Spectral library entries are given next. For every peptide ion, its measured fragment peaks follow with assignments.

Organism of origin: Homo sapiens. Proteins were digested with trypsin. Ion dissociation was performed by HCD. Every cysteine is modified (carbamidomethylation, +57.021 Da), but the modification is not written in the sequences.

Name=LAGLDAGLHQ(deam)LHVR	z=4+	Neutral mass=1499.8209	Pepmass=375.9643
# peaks
* 110.073 : 490 "imm H"
* 112.225 : 48
* 117.789 : 57
* 120.082 : 142
* 129.067 : 73 "int. AG"
* 138.832 : 64
* 143.119 : 908 "int. GL-CO"
* 157.135 : 418 "a2"
* 171.114 : 194 "int. GL"
* 175.120 : 422 "y1"
* 185.130 : 94 "b2"
* 187.073 : 106 "int. DA"
* 187.760 : 67
* 207.115 : 84
* 238.674 : 75
* 242.152 : 118 "b3"
* 244.095 : 342 "int. DAG"
* 251.152 : 92 "int. LH"
* 274.189 : 164 "y2"
* 286.593 : 87
* 292.924 : 82
* 380.198 : 129 "int. LHQ(deam)"
* 395.722 : 856 "y6 2+"
* 411.248 : 368 "y3"
* 437.216 : 113 "int. GLHQ(deam)"
* 445.290 : 102
* 480.774 : 324 "y8 2+"
* 492.734 : 106
* 516.292 : 715 "y9 2+"
* 524.336 : 596 "y4"
* 565.302 : 324 "y10-NH3 2+"
* 566.314 : 103
* 573.811 : 879 "y10 2+"
* 574.308 : 1000 "y10 2+ isotope"
* 653.378 : 979 "y5"
* 658.853 : 127 "y12 2+"
* 659.360 : 416
* 758.517 : 119
* 790.440 : 717 "y6"
* 945.925 : 139
* 1327.491 : 120
* 1380.673 : 124
$$$$
Assignment confidence: 99%

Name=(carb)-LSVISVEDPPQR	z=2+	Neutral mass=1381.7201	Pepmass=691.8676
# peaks
* 100.113 : 44
* 101.071 : 19 "imm Q"
* 102.055 : 19 "imm E"
* 104.053 : 14
* 110.072 : 44
* 120.081 : 76
* 129.066 : 30
* 129.103 : 105 "a1"
* 130.086 : 22
* 136.076 : 48
* 147.113 : 39
* 157.097 : 66 "b1"
* 159.113 : 30 "int. SV-CO"
* 169.097 : 15 "int. SV-H2O"
* 169.134 : 17
* 173.129 : 16 "int. IS-CO"
* 175.119 : 71 "y1"
* 183.113 : 23 "int. IS-H2O"
* 183.150 : 57
* 185.165 : 24 "int. VI-CO"
* 187.108 : 32 "int. SV"
* 201.123 : 38 "int. IS"
* 211.144 : 32
* 213.160 : 15 "int. VI"
* 214.119 : 26
* 216.098 : 15
* 226.119 : 147 "b2-H2O"
* 229.119 : 17 "int. VE"
* 240.098 : 32
* 242.150 : 18
* 244.129 : 132 "b2"
* 258.109 : 16
* 277.119 : 17
* 282.109 : 22
* 282.182 : 39 "int. SVI-H2O"
* 297.193 : 88
* 300.192 : 20 "int. SVI"
* 301.187 : 17
* 315.203 : 34 "a3"
* 325.187 : 345 "b3-H2O"
* 343.198 : 243 "b3"
* 361.182 : 20
* 369.213 : 22
* 379.210 : 22
* 456.282 : 70 "b4"
* 480.255 : 36 "y4-NH3"
* 497.283 : 1000 "y4"
* 525.303 : 52 "b5-H2O"
* 612.312 : 39 "y5"
* 682.852 : 15
* 722.778 : 21
* 741.353 : 69 "y6"
* 741.424 : 15
* 824.371 : 24
* 834.428 : 25
* 840.421 : 56 "y7"
* 927.454 : 260 "y8"
* 968.480 : 19
* 969.485 : 36
* 984.396 : 31
* 1040.538 : 141 "y9"
* 1124.533 : 21
* 1226.640 : 21 "y11"
* 1333.512 : 16
$$$$
Assignment confidence: 99%